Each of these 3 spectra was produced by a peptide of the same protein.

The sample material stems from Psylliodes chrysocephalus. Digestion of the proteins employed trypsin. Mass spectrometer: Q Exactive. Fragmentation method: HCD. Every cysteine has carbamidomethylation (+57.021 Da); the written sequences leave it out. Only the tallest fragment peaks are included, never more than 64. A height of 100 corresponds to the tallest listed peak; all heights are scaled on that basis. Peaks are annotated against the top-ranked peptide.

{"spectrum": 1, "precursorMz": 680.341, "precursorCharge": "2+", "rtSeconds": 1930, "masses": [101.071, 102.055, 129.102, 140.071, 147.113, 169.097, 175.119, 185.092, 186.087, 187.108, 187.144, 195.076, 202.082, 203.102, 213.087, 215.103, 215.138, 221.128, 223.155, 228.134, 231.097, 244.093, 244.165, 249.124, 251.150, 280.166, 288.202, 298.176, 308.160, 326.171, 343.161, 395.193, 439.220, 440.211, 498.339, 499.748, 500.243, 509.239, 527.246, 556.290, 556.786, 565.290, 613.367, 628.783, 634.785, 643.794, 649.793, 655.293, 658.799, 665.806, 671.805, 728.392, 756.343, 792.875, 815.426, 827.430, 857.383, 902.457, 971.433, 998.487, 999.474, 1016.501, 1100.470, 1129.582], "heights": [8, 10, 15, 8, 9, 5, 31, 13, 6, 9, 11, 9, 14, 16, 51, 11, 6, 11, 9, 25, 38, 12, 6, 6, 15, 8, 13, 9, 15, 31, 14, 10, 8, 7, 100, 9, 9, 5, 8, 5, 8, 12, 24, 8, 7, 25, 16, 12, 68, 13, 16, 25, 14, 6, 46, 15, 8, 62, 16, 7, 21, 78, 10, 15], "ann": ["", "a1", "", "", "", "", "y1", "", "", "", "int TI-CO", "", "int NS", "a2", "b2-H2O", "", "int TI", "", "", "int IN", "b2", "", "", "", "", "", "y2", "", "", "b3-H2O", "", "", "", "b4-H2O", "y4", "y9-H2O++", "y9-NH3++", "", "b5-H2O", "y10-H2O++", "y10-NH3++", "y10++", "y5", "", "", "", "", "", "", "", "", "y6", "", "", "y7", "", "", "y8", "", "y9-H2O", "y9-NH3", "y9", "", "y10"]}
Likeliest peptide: ETINSSDDPILR
Confidence in the match: very strong, 99%
Another precursor seems to contribute: VDQIKDQIENTTSEYEK [z=3] - y1 at 147.11, b2 at 215.10, b3 at 343.16, y3 at 439.22, y5 at 655.29, y6 at 756.34, b7 at 827.43, y7 at 857.38, y8 at 971.43, y9 at 1100.47

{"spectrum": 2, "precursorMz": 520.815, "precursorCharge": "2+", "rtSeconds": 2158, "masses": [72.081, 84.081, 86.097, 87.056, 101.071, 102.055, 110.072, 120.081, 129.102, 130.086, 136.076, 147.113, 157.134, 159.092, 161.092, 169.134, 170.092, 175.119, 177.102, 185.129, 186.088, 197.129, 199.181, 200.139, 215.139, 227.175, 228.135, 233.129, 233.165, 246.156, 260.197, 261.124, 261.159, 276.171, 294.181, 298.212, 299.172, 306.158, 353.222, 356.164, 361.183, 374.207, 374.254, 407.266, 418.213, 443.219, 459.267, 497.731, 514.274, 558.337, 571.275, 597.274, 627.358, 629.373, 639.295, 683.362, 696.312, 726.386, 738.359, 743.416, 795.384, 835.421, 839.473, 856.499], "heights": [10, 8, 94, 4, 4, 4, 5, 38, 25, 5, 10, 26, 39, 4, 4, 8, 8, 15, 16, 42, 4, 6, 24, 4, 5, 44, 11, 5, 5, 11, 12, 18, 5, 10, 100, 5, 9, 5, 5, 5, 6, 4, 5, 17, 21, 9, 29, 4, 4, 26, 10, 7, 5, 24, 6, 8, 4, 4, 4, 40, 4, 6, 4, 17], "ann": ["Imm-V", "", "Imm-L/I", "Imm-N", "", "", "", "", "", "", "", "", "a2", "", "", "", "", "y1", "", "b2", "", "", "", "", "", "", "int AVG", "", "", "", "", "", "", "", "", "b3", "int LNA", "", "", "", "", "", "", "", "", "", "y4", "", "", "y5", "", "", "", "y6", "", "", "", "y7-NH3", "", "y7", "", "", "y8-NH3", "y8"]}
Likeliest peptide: ALLNAVGNIR
Confidence in the match: very strong, 99%

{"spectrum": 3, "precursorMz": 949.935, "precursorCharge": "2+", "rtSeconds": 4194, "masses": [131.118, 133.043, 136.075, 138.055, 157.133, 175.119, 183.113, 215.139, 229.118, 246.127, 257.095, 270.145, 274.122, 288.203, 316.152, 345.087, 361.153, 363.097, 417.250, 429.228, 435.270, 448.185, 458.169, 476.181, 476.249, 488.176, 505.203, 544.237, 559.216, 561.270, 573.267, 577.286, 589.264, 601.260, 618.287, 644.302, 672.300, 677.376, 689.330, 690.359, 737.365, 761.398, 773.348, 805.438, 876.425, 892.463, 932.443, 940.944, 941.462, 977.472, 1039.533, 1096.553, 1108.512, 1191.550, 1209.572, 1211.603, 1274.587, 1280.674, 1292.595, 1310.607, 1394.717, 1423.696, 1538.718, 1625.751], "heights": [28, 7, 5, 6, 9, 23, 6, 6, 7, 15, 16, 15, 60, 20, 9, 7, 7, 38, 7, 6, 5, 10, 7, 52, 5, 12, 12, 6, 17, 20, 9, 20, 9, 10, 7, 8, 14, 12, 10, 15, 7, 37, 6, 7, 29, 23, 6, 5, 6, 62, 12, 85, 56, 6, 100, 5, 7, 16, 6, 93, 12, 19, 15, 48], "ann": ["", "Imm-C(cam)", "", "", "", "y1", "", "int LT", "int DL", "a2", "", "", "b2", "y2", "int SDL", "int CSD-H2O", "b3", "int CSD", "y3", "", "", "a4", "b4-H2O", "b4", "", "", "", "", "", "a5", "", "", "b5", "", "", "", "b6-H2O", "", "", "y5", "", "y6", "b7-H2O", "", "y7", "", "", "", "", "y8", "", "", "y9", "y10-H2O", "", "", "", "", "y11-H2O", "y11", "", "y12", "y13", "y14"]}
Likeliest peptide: LCSDLTTMTDALCELR
Confidence in the match: very strong, 99%

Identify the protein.
Vinculin (PSYICH_LOCUS3225, A0A9P0G8R2).

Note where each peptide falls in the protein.
ETINSSDDPILR (59-70), LCSDLTTMTDALCELR (323-338), ALLNAVGNIR (716-725).

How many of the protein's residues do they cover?
Of the 1021 residues in the protein, the peptides cover 38, or 4%.